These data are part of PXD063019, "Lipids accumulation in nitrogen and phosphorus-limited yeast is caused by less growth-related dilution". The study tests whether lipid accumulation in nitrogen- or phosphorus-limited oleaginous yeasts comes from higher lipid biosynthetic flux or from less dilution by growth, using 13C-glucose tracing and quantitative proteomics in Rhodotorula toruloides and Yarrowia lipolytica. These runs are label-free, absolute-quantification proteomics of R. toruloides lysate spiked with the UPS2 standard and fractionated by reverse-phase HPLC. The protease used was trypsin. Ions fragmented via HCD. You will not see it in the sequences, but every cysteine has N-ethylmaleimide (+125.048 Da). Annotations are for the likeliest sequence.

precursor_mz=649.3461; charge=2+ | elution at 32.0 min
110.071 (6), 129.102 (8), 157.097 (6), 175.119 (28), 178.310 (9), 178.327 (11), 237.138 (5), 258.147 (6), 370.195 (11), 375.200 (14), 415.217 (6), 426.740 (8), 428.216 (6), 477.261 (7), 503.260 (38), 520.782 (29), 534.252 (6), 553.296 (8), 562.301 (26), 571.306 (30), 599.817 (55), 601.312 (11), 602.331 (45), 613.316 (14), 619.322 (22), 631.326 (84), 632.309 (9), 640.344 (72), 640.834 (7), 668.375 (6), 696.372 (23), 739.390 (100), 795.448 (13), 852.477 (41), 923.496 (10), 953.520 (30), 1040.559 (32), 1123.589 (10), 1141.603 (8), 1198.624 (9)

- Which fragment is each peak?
  739.390 -> y6 | 640.344 -> precursor-H2O++ | 599.817 -> y11++ | 602.331 -> y5 | 852.477 -> y7 | 503.260 -> y4 | 1040.559 -> y9 | 571.306 -> y10++ | 953.520 -> y8 | 520.782 -> y9++ | 175.119 -> y1 | 562.301 -> b11++ | 696.372 -> b7 | 375.200 -> y3 | 795.448 -> b8 | 370.195 -> y6++ | 923.496 -> b9 | 1123.589 -> b11 | 1198.624 -> y11 | 1141.603 -> y10 | 553.296 -> b11-H2O++ | 129.102 -> a2 | 426.740 -> y7++ | 640.834 -> precursor-NH3++ | 477.261 -> y8++ | 668.375 -> a7 | 157.097 -> b2 | 428.216 -> b5-H2O | 258.147 -> b3 | 110.071 -> imm. H | 237.138 -> internal-HV

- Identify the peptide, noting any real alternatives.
  VGTSTLHVQAER (99%)

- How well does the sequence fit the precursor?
  The error is -0.7 ppm relative to the theoretical m/z of 649.3466.

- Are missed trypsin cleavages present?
  There are none.